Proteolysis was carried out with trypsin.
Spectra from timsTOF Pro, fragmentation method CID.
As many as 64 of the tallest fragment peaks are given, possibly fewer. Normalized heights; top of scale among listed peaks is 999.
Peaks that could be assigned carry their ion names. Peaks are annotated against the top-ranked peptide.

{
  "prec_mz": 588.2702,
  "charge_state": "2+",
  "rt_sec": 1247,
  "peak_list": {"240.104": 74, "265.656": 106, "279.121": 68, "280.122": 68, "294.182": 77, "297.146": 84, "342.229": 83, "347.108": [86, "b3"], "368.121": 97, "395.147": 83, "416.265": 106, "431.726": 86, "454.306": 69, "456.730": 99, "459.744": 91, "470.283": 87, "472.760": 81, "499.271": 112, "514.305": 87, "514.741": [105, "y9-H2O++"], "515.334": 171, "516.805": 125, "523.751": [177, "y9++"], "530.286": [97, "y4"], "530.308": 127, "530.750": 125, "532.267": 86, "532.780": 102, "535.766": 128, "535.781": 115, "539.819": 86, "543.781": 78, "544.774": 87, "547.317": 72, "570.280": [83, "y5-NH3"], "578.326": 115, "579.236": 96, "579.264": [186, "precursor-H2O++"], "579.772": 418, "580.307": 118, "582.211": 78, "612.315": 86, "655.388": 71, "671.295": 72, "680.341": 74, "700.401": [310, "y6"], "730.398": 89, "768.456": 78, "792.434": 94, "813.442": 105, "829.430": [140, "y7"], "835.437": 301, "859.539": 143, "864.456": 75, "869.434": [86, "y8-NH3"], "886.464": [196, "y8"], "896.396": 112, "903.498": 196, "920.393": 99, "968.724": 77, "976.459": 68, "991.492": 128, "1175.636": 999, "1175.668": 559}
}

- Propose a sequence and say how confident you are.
  EC(cam)GELGHFAR [99%]

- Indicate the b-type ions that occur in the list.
  b3.